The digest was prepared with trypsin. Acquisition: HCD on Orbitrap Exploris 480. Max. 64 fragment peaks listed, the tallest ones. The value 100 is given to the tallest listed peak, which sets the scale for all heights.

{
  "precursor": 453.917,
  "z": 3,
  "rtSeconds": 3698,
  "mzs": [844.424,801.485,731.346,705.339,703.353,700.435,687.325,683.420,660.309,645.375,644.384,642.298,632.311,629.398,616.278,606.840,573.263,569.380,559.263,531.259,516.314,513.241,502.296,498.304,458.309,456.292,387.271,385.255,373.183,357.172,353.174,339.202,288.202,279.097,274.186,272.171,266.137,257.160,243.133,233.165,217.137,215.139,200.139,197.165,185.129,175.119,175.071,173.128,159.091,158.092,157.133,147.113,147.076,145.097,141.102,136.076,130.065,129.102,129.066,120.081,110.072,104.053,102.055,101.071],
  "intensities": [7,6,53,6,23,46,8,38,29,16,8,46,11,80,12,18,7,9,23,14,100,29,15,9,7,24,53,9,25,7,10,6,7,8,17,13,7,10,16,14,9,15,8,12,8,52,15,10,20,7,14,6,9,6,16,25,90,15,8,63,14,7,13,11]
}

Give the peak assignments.
175.119 [y1], 274.186 [y2], 387.271 [y3], 516.314 [y4], 629.398 [y5], 700.435 [y6], 801.485 [y7], 373.183 [b3], 559.263 [b4], 660.309 [b5], 731.346 [b6], 844.424 [b7], 158.092 [y1-NH3], 257.160 [y2-NH3], 498.304 [y4-H2O], 642.298 [b5-H2O], 357.172 [b6-H2O++], 632.311 [a5], 703.353 [a6], 157.133 [internal-AL-CO], 185.129 [internal-AL], 215.139 [internal-LE-CO], 243.133 [internal-LE], 102.055 [imm E], 159.091 [imm W]

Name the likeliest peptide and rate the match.
RSEWTALEIVR (confidence 0.99)

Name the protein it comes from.
Reverse transcriptase domain-containing protein (Pden_0447, A1AZ67), residues 818 to 828.